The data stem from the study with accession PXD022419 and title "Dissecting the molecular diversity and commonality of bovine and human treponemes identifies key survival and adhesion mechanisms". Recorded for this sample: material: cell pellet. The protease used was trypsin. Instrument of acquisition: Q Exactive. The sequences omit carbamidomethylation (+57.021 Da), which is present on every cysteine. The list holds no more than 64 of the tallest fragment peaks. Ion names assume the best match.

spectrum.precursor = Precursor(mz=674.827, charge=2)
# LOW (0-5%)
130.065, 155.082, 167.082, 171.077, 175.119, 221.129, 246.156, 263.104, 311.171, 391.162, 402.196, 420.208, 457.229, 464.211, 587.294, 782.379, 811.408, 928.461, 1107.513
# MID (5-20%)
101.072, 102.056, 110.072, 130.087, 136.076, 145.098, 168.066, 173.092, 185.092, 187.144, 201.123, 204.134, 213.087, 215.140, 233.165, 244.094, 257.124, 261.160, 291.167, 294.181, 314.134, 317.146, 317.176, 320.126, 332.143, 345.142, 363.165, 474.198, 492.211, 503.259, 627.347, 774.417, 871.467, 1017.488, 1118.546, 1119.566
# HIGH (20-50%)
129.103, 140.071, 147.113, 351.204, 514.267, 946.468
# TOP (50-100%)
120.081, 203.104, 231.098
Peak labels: y1 +K 147.113, y2 +F 294.181, y3 +G 351.204, y4 +Y 514.267, y5 +I 627.347, y6 +F 774.417, y8 +GD 946.468, y10 +TA 1118.546, b2 +TE 231.098, b3 +T 332.143, y1-H2O 129.103, y1-NH3 130.087, y8-H2O 928.461, b2-H2O 213.087, b3-H2O 314.134, a2 203.104, int TA-CO 145.098, int TA-H2O 155.082, int TA 173.092, int FI-CO 233.165, int AGD 244.094, int FI 261.160, int DF 263.104, int GDF 320.126, int TAGD 345.142, int AGDF 391.162, E immonium 102.056, F immonium 120.081, Y immonium 136.076
Match: TETAGDFIYGFK
Match probability: 0.99
Intensity explained: 68%